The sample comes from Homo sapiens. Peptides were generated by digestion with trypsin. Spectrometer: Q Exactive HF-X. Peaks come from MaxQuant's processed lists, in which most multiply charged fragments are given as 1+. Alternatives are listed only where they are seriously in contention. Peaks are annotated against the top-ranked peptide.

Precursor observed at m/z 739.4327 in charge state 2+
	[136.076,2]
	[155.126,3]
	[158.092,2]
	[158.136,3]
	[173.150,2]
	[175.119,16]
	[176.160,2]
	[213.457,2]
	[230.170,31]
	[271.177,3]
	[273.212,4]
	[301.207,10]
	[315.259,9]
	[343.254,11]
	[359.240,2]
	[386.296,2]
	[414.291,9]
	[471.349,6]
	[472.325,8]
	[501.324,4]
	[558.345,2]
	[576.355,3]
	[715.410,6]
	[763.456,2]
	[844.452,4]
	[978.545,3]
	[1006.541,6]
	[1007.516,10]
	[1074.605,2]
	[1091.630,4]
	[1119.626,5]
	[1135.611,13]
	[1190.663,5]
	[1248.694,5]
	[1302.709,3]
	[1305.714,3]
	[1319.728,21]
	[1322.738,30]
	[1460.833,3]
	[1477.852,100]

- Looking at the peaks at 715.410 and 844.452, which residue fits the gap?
  The gap amounts to 129.042; the matching residue is glutamate (E) at residue mass 129.043.

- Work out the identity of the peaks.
  175.119 y1 +R
359.240 y3 +AL
472.325 y4 +L
715.410 y6 +NE
844.452 y7 +E
1007.516 y8 +Y
471.349 b2 +LK(+229.16)
763.456 b4 +YE
1006.541 b6 +NE
1119.626 b7 +L
1190.663 b8 +A
158.092 y1-NH3
271.177 y2-NH3
978.545 a6
1091.630 a7
1477.852 parent
136.076 immonium Y
230.170 intact tag

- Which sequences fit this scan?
  LK(+229.16)YENELALR
P(correct): 99%

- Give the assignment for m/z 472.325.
  m/z 472.325 is identified as y4, representing the last 4 residues (LALR), charge 1+.

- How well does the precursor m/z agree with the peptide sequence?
  The error is +0.4 ppm, given a calculated m/z of 739.4324.